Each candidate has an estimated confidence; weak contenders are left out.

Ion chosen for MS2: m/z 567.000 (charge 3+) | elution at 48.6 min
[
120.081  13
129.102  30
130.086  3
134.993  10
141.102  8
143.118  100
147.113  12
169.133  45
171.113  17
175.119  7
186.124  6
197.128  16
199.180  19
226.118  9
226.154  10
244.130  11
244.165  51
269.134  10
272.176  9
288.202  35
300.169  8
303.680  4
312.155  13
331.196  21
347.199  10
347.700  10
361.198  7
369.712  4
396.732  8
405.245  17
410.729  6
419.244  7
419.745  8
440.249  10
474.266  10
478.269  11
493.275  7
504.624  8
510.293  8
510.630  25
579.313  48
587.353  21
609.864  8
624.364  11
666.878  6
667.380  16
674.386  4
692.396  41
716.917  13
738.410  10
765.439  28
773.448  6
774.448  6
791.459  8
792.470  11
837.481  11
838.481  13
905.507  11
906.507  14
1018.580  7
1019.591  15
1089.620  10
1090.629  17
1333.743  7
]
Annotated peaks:
* 120.081 = immonium F
* 129.102 = y1-H2O
* 130.086 = y1-NH3
* 143.118 = a2
* 147.113 = y1
* 171.113 = b2
* 226.154 = y2-H2O
* 244.165 = y2
* 312.155 = internal PVD
* 331.196 = y3
* 440.249 = internal PVDK
* 478.269 = y4
* 510.293 = y14+++
* 579.313 = y5
* 666.878 = y12++
* 674.386 = y6-H2O
* 692.396 = y6
* 773.448 = y7-H2O
* 791.459 = y7
* 905.507 = y8
* 1018.580 = y9
* 1089.620 = y10
Best match: GLPVDKALNVLTFSPK - 0.99
Monoisotopic mass: 1697.9716 Da
Intensity explained: 45%
Bonds covered: 12 of 15
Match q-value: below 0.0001
Source protein: Large ribosomal subunit protein uL22 (rplV, A0A081V0Y1)

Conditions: Material from Burkholderia sp. H5.7(2011) was analysed. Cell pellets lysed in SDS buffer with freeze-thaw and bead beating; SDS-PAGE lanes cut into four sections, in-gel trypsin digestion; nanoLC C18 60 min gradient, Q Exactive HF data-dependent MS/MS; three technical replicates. Conditions of this sample: strain: SRS-46; genome: SAMN08567954; material: cells; treatment: untreated (no uranium); dose: 0 µM uranium; time: 1 day; medium: 4 M medium with 0.04% yeast extract. Proteolytic enzyme: trypsin.